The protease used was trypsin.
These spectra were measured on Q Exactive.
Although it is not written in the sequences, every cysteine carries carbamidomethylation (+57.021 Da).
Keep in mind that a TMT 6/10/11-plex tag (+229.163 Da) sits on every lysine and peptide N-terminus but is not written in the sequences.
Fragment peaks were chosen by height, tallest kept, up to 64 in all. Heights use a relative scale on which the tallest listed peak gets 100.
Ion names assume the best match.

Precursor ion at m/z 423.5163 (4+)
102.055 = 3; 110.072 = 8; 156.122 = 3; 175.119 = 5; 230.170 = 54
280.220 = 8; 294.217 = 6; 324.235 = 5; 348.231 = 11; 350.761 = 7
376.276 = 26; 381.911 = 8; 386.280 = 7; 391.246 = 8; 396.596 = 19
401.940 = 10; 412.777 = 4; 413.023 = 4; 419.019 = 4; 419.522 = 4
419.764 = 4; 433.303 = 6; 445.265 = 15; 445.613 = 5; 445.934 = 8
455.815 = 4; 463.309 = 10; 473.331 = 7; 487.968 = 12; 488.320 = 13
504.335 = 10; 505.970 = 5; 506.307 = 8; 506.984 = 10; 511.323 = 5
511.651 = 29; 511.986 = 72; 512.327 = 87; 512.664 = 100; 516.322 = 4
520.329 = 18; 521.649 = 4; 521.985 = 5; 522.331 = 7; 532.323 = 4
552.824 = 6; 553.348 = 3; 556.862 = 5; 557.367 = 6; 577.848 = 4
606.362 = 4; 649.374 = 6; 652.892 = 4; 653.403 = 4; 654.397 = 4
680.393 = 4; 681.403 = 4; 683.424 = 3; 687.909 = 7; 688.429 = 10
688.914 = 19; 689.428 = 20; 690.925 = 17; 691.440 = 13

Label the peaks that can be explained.
230.170 cleaved tag
376.276 y1
520.329 y3
348.231 b5+++
463.309 y2
391.246 b6+++
350.761 b2++
386.280 b3++
649.374 y4
294.217 b1++
606.362 b7-NH3++
419.019 precursor-H2O++++
455.815 b4-NH3++
577.848 b6-NH3++
102.055 imm. E

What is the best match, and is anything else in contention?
{"KIARDEGSK": "99%"}

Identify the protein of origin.
ADP/ATP translocase 2 (Slc25a5, P51881), residues 260 to 268.

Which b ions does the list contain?
b1, b2, b3, b5 and b6.